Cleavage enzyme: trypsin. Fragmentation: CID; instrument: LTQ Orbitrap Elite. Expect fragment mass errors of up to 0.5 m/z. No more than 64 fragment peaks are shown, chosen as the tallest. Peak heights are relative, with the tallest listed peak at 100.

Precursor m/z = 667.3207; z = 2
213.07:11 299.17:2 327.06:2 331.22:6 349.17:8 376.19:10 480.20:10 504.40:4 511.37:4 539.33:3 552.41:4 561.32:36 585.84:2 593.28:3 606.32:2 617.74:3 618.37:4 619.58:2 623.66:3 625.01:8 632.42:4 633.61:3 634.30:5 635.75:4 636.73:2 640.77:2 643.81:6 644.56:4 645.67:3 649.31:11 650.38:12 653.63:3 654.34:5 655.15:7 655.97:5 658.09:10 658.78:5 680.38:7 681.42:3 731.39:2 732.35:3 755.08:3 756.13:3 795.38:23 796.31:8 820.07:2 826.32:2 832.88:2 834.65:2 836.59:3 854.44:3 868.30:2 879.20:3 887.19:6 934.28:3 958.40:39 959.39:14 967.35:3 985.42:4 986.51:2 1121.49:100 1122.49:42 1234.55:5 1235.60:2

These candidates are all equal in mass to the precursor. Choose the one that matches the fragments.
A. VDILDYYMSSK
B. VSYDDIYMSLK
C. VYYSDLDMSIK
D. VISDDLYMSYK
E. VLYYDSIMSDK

(E)
b and y ions matched: 2 for A, 2 for B, 3 for C, 6 for D and 16 for E.

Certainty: 0.99
Annotation: 213.07: b2 | 331.22: y3-H2O | 349.17: y3 | 376.19: b3 | 480.20: y4 | 511.37: a4 | 539.33: b4 | 561.32: y9^2 | 593.28: y5 | 617.74: y10^2 | 654.34: b5 | 658.09: precursor-H2O^2 | 680.38: y6 | 681.42: y6 isotope | 795.38: y7 | 796.31: y7 isotope | 854.44: b7 | 958.40: y8 | 959.39: y8 isotope | 967.35: b8-H2O | 985.42: b8 | 986.51: b8 isotope | 1121.49: y9 | 1122.49: y9 isotope | 1234.55: y10 | 1235.60: y10 isotope